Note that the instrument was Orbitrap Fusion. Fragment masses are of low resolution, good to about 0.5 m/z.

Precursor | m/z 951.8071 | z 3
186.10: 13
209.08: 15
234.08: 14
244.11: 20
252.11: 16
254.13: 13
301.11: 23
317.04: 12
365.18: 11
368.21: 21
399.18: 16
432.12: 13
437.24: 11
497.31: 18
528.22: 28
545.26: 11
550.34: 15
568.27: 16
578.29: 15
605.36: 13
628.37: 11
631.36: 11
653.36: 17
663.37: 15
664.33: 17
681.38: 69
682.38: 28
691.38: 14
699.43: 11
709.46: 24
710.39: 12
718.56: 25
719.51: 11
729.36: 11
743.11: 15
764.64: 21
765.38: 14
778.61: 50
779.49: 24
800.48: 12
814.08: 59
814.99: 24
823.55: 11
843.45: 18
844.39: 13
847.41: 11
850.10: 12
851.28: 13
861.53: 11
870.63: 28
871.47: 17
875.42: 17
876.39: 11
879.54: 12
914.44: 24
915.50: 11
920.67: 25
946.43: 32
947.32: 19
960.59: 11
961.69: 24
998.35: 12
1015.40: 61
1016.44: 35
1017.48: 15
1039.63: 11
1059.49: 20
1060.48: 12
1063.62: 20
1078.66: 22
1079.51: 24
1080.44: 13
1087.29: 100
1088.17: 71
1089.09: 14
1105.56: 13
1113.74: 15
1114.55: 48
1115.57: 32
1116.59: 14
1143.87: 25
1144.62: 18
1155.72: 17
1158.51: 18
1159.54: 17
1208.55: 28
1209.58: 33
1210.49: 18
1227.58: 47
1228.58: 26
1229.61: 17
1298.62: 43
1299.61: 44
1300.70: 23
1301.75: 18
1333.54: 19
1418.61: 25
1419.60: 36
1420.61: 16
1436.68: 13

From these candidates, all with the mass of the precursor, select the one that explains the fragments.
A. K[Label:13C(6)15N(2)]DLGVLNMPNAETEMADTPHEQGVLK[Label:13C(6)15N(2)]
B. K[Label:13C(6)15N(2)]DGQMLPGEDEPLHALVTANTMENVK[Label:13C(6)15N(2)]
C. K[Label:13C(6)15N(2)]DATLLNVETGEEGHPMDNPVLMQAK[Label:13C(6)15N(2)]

B - K[Label:13C(6)15N(2)]DGQMLPGEDEPLHALVTANTMENVK[Label:13C(6)15N(2)]. The matched b and y ions number 10 for A, 32 for B and 9 for C.

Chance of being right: 0.99
Ion assignments:
ion	m/z
b2-H2O	234.08
b2	252.11
y2	254.13
y6 2+	365.18
y3	368.21
b4	437.24
y4	497.31
b5	568.27
y5	628.37
b12 2+ or a6	653.36
b6-NH3	664.33
b6	681.38
b6 13C	682.38
y13 2+	718.56
y6	729.36
b14 2+	778.61
b15 2+	814.08
y15 2+	823.55
y7	843.45
b16 2+	870.63
y8	914.44
y8 13C	915.50
y9	1015.40
y9 13C	1016.44
b10	1079.51
b10 13C	1080.44
y20 2+	1087.29
b21 2+	1113.74
y10	1114.55
y10 13C	1115.57
y21 2+	1143.87
b11	1208.55
y22 2+	1209.58
y11	1227.58
y11 13C	1228.58
y12	1298.62
y12 13C	1299.61
b13	1418.61